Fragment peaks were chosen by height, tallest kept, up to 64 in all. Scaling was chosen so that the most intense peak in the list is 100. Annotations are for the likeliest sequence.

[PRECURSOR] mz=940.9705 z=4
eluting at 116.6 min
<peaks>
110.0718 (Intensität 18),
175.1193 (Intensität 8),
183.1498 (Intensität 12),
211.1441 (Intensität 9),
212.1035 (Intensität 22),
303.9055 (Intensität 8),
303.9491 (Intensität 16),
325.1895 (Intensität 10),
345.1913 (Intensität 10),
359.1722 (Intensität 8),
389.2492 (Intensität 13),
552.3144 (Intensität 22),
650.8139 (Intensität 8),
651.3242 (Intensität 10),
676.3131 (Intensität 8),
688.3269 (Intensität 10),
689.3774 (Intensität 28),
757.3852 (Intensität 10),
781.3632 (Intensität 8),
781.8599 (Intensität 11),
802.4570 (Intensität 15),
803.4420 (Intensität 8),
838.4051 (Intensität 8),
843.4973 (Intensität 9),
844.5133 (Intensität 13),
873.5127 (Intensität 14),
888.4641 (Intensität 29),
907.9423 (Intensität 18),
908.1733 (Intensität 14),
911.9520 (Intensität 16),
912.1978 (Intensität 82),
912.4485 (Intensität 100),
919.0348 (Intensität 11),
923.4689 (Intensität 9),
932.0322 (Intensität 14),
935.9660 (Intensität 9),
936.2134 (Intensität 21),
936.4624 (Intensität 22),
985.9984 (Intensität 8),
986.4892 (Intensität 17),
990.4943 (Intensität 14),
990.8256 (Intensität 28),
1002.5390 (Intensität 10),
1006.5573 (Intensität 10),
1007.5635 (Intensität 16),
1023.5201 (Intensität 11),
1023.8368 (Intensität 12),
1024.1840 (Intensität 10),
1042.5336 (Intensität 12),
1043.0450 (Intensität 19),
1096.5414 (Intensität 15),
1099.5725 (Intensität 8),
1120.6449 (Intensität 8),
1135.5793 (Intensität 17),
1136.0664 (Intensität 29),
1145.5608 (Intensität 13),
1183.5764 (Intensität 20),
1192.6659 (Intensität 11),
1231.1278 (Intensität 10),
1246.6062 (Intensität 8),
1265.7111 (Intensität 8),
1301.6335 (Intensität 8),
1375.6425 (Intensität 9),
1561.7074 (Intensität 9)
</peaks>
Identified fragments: y8 (888.46), y12 (1301.63), y12^2 (651.32), y22^2 (1231.13), b11^2 (650.81), b26^3 (990.83), b27^3 (1023.84), a3 (345.19), parent-H2O^4 (936.46)
Candidates, best first:
1) MLQEDELRDAVLLVFANKQDMPNAMPVSELTDK (60%)
Neutral mass: 3759.853 Da

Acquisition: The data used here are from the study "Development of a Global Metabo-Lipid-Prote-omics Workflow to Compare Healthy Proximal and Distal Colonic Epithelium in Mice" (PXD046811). The sample was prepared from Mus musculus. Proximal and distal colonic epithelium of healthy wild-type mice were compared using a combined metabolomics, lipidomics and proteomics workflow. Each colon region was sampled from four mice in three biopsies each. The proteomics data are label-free. The sample: genotype: wild type; health: healthy. The digesting enzyme was trypsin. Fragmentation by HCD; spectra measured on Q Exactive HF-X.